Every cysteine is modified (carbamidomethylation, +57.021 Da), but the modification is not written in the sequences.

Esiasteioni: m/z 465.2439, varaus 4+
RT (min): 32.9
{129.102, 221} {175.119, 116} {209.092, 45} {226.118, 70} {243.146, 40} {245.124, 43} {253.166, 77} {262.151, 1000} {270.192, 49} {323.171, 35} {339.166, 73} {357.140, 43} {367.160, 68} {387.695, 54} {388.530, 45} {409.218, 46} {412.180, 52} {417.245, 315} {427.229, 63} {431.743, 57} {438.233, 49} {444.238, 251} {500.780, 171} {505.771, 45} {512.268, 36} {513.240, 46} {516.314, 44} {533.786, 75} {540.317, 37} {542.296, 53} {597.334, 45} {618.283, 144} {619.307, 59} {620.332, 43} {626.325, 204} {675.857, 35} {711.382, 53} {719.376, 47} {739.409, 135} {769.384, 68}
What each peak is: 175.119 is y1, 226.118 is b2-NH3, 243.146 is b2, 245.124 is y2-NH3, 262.151 is y2, 270.192 is internal LR, 323.171 is b3-NH3, 357.140 is internal PGSD, 387.695 is y7++, 409.218 is b4-H2O, 427.229 is b4, 444.238 is y8++, 500.780 is y9++, 533.786 is b10-H2O++, 540.317 is b5, 597.334 is b6, 618.283 is y6, 711.382 is b7
Sequences that fit:
- KNPSLGNM(ox)ILRPGSDSR, 99%
Modified residues: oxidation on M8; Formula: C76H132N26O26S; Theoretical neutral mass: 1856.9527 Da; Precursor error: -3.3 ppm; Intensity explained: 56%; Backbone bonds with an ion: 11 of 16; Source protein: Signal-transducing adaptor protein 1 (STAP1, Q9ULZ2); Organism: Homo sapiens

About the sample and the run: Sample from Homo sapiens. The spectra were recorded with HCD fragmentation.